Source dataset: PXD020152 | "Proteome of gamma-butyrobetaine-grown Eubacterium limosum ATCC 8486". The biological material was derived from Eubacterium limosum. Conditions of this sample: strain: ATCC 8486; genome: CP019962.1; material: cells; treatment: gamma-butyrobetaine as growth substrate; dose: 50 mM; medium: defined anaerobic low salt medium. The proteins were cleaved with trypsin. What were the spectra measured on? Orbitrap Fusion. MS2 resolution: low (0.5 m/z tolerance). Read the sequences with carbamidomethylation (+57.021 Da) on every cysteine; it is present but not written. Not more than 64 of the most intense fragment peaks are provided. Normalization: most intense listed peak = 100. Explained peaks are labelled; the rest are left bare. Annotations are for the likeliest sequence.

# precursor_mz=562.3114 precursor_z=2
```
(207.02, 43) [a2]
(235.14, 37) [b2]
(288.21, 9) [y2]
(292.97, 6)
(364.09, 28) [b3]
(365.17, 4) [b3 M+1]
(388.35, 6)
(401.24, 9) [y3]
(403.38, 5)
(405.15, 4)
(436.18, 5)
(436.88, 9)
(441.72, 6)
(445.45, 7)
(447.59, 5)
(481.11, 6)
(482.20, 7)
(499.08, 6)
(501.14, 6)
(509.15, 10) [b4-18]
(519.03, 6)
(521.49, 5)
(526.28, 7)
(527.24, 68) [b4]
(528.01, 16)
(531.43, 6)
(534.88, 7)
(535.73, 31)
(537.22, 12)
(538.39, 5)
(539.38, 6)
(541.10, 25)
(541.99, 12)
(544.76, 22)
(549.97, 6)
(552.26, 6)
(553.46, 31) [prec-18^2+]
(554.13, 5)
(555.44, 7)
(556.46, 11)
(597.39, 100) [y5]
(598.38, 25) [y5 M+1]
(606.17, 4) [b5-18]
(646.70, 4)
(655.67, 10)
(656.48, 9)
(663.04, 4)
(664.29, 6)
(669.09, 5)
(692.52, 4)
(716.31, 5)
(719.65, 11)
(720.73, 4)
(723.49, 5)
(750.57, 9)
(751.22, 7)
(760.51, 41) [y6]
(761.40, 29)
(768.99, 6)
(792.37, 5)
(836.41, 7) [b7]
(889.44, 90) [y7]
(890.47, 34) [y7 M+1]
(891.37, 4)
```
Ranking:
1) SFEYPVILR (prob. 0.99)
Theoretical neutral mass: 1122.6073 Da
Bond coverage: 5 of 8
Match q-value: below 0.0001
Neutral mass: 1122.608 Da